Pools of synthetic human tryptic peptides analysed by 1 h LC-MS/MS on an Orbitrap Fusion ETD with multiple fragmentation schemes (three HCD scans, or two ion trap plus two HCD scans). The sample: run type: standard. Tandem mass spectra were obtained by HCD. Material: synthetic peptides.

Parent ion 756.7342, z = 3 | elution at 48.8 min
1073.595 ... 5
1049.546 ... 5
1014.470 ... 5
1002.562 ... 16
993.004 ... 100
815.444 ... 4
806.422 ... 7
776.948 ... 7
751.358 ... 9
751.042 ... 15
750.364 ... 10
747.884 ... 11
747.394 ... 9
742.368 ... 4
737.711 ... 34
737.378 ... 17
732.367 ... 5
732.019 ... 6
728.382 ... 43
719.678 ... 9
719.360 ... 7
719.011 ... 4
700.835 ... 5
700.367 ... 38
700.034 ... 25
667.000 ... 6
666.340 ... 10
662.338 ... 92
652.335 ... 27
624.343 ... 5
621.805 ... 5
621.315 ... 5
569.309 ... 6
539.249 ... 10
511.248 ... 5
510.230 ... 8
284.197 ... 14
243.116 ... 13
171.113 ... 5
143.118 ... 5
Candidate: GIIPEEYVLTRLAEDPAEPR [tentative]
Ion assignments: 143.118 a2 | 171.113 b2 | 284.197 b3 | 569.309 y5 | 621.315 b6-H2O | 662.338 y17^3 | 700.034 y18^3 | 700.367 y18^3 isotope | 806.422 y14-H2O^2 | 815.444 y14^2 | 993.004 y17^2 | 1049.546 y18^2